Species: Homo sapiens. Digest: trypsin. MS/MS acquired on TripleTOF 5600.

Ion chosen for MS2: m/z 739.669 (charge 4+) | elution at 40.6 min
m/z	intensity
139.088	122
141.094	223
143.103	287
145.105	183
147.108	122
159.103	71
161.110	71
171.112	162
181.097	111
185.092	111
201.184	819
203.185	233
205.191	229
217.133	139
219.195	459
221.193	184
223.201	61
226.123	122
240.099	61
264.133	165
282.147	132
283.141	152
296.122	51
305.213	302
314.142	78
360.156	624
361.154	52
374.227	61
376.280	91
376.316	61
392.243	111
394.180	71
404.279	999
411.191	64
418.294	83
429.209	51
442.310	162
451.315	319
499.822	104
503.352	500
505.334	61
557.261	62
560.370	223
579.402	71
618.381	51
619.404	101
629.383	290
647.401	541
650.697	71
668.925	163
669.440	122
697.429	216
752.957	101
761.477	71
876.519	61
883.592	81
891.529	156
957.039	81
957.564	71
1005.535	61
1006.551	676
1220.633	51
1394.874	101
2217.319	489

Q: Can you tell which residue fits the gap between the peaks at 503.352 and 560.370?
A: The step is 57.018; glycine (G) has residue mass 57.021 and matches it.

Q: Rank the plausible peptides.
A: [+304.2054]-VVGSPFDPTTEQGPQIDK[+304.2054]K[+304.2054], probability 99%

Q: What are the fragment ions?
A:
| m/z | ion |
|---|---|
| 451.315 | y1 |
| 442.310 | y2²⁺ |
| 499.822 | y3²⁺ |
| 668.925 | y6²⁺ |
| 697.429 | y7²⁺ |
| 761.477 | y8²⁺ |
| 876.519 | y10²⁺ |
| 650.697 | y12³⁺ |
| 404.279 | b1 |
| 503.352 | b2 |
| 560.370 | b3 |
| 647.401 | b4 |
| 891.529 | b6 |
| 1006.551 | b7 |
| 752.957 | y8-NH3²⁺ |
| 629.383 | b4-H2O |
| 376.280 | a1 |
| 619.404 | a4 |
| 283.141 | QGP internal |
| 360.156 | PFD internal |
| 305.213 | cleaved tag |

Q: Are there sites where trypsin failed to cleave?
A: Yes, 1; the enzyme did not cut after K18.